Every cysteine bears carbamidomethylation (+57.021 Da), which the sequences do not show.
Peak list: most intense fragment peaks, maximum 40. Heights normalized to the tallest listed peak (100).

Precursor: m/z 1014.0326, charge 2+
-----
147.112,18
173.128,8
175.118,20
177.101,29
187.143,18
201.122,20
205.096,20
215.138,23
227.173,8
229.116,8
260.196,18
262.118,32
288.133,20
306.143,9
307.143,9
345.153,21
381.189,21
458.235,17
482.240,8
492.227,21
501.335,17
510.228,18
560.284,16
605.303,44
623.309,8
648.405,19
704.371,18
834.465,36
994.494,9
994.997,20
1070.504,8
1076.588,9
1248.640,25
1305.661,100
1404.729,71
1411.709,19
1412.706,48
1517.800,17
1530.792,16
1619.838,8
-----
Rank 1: GFGFTIVGGDELGEFLQIK - 99%
PTMs: none
Theoretical neutral mass: 2026.0411 Da
Mass error: +4.7 ppm
Intensity explained: 68%
Bonds covered: 12 of 18
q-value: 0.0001
Source protein: Uncharacterized protein (TRIADDRAFT_24598, B3RUE9)
Neutral mass: 2026.051 Da
Peak identities:
1305.661,y12
1404.729,y13
605.303,b6-H2O
834.465,y7
262.118,b3
177.101,a2
1248.640,y11
215.138,internal TI
492.227,b5-H2O
205.096,b2
288.133,internal GFT-H2O
648.405,y5
147.112,y1
187.143,internal TI-CO
260.196,y2
510.228,b5
704.371,b7-H2O
501.335,y4
1517.800,y14
306.143,internal GFT
1076.588,y9
482.240,a5
623.309,b6

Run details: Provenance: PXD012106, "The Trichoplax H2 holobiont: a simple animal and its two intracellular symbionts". The origin of the sample is Trichoplax sp. H2. Conditions of this sample: material: whole animals. The sample was digested using trypsin. Acquisition: HCD on Q Exactive.